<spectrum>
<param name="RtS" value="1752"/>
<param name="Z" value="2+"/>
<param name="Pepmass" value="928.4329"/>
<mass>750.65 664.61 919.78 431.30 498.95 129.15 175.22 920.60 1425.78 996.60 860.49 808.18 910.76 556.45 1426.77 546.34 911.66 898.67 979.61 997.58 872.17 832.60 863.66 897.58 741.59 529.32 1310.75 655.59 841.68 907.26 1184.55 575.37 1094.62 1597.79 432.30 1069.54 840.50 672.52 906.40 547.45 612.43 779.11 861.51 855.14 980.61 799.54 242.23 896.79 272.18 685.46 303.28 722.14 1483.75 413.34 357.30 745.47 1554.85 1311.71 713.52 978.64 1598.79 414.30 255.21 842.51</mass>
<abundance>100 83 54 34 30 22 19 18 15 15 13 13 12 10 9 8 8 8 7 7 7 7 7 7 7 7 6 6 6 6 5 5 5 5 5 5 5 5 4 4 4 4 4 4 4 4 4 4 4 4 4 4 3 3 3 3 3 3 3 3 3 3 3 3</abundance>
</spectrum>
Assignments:
175.22 → y1
242.23 → b2
303.28 → y2
357.30 → b3
413.34 → y3-H2O
431.30 → y3
432.30 → y3 13C
498.95 → y7 2+
546.34 → y4
556.45 → y8 2+
664.61 → y10 2+
685.46 → y5-NH3
722.14 → y11 2+
745.47 → b7
750.65 → y12 2+
808.18 → y13 2+
860.49 → b8
861.51 → b8 13C
872.17 → y14 2+
919.78 → precursor-H2O 2+
978.64 → y7-H2O
996.60 → y7
997.58 → y7 13C
1094.62 → y8-NH3
1425.78 → b12
1426.77 → b12 13C
1597.79 → y13-NH3
1598.79 → y13-NH3 13C
Putative IDs:
* IKN[Deamidated]GDSEDFFRDQQR (prob. 0.95)
Chemical formula: C78H118N24O29
Precursor error: +0.9 ppm
Intensity explained: 69%
Backbone bonds with an ion: 11 of 14
Stretches of unproven order: S6-E7, F9-R11

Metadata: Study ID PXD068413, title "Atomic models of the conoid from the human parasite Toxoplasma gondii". Organism: Toxoplasma gondii. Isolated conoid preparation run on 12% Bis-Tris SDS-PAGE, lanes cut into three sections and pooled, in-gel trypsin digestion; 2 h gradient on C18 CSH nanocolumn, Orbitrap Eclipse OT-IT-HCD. Peptides were produced with trypsin as the protease. Instrument | Orbitrap Eclipse. Fragment masses are of low resolution, good to about 0.5 m/z.